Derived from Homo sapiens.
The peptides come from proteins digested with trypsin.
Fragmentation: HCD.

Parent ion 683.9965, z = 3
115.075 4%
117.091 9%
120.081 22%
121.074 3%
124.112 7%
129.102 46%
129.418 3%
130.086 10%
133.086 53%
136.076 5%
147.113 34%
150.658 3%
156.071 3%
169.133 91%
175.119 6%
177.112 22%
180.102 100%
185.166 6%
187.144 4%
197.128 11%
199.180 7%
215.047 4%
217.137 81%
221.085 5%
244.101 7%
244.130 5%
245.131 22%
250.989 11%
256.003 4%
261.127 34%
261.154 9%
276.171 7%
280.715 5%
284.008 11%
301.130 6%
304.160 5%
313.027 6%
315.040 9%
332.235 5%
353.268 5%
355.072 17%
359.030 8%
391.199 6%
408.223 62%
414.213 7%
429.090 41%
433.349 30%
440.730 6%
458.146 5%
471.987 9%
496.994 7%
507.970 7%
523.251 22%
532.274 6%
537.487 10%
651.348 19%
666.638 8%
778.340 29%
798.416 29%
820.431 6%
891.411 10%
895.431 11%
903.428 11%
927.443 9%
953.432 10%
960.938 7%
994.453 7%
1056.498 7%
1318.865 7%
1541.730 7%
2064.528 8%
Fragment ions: {"120.081": "imm F", "129.102": "y1-H2O", "130.086": "y1-NH3", "147.113": "y1", "217.137": "a2", "244.130": "y2-NH3", "245.131": "b2", "261.154": "y2", "391.199": "y3-NH3", "408.223": "y3", "523.251": "y4", "651.348": "y5", "798.416": "y6", "895.431": "b14 2+", "903.428": "y14 2+", "927.443": "y7", "1056.498": "y8"}
Candidates, best first:
- IMTFRPTM[Oxidation]EEFKDFNK (confidence 0.50)
- IM[Oxidation]TFRPTMEEFKDFNK (confidence 0.45)
Protein match: Lysine-specific demethylase 4B (KDM4B, O94953)
Residues: 15-30
Organism: Homo sapiens
Neutral mass: 2048.968 Da